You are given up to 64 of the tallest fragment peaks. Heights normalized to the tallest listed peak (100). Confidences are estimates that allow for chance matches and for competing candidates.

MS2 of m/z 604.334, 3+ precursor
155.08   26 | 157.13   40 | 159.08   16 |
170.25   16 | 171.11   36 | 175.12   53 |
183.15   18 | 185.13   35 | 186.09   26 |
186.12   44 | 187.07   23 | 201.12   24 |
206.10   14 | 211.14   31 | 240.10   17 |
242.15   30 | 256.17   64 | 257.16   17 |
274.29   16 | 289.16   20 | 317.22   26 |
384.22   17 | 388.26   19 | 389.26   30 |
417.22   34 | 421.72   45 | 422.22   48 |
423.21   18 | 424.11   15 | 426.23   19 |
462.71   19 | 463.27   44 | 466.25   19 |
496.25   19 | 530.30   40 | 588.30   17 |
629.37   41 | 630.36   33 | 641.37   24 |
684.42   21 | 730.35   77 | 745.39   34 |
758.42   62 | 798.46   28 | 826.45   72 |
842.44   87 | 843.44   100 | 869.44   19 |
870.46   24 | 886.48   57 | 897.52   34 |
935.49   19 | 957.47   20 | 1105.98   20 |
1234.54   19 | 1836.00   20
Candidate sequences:
1. RLAQATANVQEVIQNR (99%)
Formula: C75H131N27O25
Intensity explained: 28%
Bond coverage: 9 of 15
Source protein: HTH cro/C1-type domain-containing protein (Rmet_2163, Q1LLD4)
Protein positions: 493-508
Measured neutral mass: 1809.980 Da
Order not shown by the fragments: R1-T6, A7-N8
Ions assigned:
y1	175.12
y2	289.16
int LAQA	384.22
y3	417.22
b9^2	463.27
y4	530.30
y5	629.37
b6	641.37
y6	758.42
a8	798.46
b8	826.45
y7-NH3	869.44
y7	886.48

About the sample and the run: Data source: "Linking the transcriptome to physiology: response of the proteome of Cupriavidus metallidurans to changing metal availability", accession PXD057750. The specimen is from Cupriavidus metallidurans CH34. Conditions of this sample: medium: Tris-buffered mineral salt medium with sodium gluconate. Protein cleavage by trypsin. Fragmentation by HCD; spectra measured on Orbitrap Exploris 480.